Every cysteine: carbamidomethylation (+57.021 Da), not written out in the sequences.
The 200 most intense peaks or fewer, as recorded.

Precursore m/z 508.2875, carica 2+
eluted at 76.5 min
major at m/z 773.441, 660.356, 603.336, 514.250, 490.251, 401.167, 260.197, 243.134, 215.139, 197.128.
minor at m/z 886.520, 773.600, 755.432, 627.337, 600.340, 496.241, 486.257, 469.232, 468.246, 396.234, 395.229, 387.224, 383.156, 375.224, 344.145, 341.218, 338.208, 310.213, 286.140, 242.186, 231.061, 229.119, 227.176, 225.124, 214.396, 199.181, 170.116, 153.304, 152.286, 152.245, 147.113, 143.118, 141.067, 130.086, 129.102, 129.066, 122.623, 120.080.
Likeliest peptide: ELLGLDDLK
Estimated probability: 99%
Modified residues: none; Calculated monoisotopic mass: 1014.5597 Da; Error: +0.7 ppm; Cleavages seen: 8 of 8; Neutral mass: 1014.560 Da; Order not shown by the fragments: none
Explained peaks: y(1)-H2O 129.10, y(1)-NH3 130.09, y(1) 147.11, internal LL-CO 199.18, a(2) 215.14, b(2)-H2O 225.12, internal LL 227.18, internal LD 229.12, internal DD 231.06, y(2)-H2O 242.19, b(2) 243.13, y(2) 260.20, internal GLD 286.14, b(3)-H2O 338.21, internal LDD 344.15, y(3) 375.22, y(7)^2 387.22, b(4)-H2O 395.23, b(4)-H2O+i 396.23, internal GLDD 401.17, y(4) 490.25, y(5) 603.34, y(6) 660.36, y(7)-H2O 755.43, y(7) 773.44, y(8) 886.52

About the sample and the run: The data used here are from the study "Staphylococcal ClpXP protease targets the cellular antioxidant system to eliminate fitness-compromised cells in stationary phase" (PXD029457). Taxonomy: Staphylococcus aureus. Peptides were generated by digestion with trypsin. Analysis was carried out on Orbitrap Fusion Lumos.